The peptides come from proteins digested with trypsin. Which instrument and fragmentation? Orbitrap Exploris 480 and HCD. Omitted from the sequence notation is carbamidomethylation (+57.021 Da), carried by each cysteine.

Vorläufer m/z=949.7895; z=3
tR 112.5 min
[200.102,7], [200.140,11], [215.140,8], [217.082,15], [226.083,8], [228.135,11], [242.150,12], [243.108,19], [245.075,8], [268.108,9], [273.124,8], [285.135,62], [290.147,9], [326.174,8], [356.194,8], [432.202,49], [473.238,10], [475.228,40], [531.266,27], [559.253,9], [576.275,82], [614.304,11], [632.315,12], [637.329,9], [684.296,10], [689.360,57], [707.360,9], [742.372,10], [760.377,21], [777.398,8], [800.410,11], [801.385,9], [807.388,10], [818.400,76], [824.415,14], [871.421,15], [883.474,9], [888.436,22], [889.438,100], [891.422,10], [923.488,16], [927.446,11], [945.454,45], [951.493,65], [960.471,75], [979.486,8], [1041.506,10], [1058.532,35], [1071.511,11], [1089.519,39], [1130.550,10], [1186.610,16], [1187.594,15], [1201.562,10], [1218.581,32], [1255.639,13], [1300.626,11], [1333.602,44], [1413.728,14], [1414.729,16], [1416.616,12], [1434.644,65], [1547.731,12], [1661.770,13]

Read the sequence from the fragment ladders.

Neutral mass 2846.347 Da (precursor m/z 949.7895, 3+).

y-ion series, C-terminus onward, starting at 19.018 (water plus a proton):
y2 290.147: +271.129 = a gap consistent with D + R
y4 475.228: +185.081 = a gap consistent with A + N, or G + Q
y5 576.275: +101.047 = T
y6 689.360: +113.085 = L/I
y7 818.400: +129.040 = E
y8 889.438: +71.038 = A
y9 960.471: +71.033 = A
y10 1089.519: +129.048 = E
y11 1218.581: +129.062 = E
y12 1333.602: +115.021 = D
y13 1434.644: +101.042 = T
y14 1547.731: +113.087 = L/I
y15 1661.770: +114.039 = N
End of the y ladder to MH+: 1185.58 = a stretch of undetermined residues

b ladder, starting at 1.007 for a proton, read from the N-terminus:
b2 285.135: +284.128 = a gap consistent with F + H
b3 432.202: +147.067 = F
b4 531.266: +99.064 = V
b5 632.315: +101.049 = T
b6 760.377: +128.062 = Q
b7 888.436: +128.059 = Q
b8 945.454: +57.018 = G
b9 1058.532: +113.078 = L/I
b10 1186.610: +128.078 = Q
b12 1413.728: +227.118 = a gap consistent with L/I + N, or Q + V

That gives {284.128}FVTQQGLQNLTDEEAAELT{185.081}{271.129}; these steps do not settle the rest. L stands for leucine or isoleucine, which have the same mass.

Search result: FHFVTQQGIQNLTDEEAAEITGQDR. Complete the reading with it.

FH weighs 284.127, for the gap of 284.128.
GQ weighs 185.080, for the gap of 185.081.
DR weighs 271.128, for the gap of 271.129.
The whole peptide comes to 2846.347 Da, against 2846.347 measured.

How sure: 99%
Ion assignments: y2 +DR at 290.147; y4 +GQ at 475.228; y5 +T at 576.275; y6 +I at 689.360; y7 +E at 818.400; y8 +A at 889.438; y9 +A at 960.471; y10 +E at 1089.519; y11 +E at 1218.581; y12 +D at 1333.602; y13 +T at 1434.644; y14 +L at 1547.731; y15 +N at 1661.770; b2 +FH at 285.135; b3 +F at 432.202; b4 +V at 531.266; b5 +T at 632.315; b6 +Q at 760.377; b7 +Q at 888.436; b8 +G at 945.454; b8 2+ at 473.238; b9 +I at 1058.532; b10 +Q at 1186.610; b11 +N at 1300.626; b12 +L at 1413.728; b12 2+ at 707.360; y2-NH3 at 273.124; y5-NH3 at 559.253; y7-NH3 at 801.385; y10-H2O at 1071.511; y13-H2O at 1416.616; b5-H2O at 614.304; b6-H2O at 742.372; b7-NH3 at 871.421; b8-H2O at 927.446; b9-NH3 at 1041.506; internal NL-CO at 200.140; internal LT at 215.140; internal TD at 217.082; internal NL at 228.135; internal IQ at 242.150; internal QN at 243.108; internal DE at 245.075; internal IQN at 356.194; b12 13C at 1414.729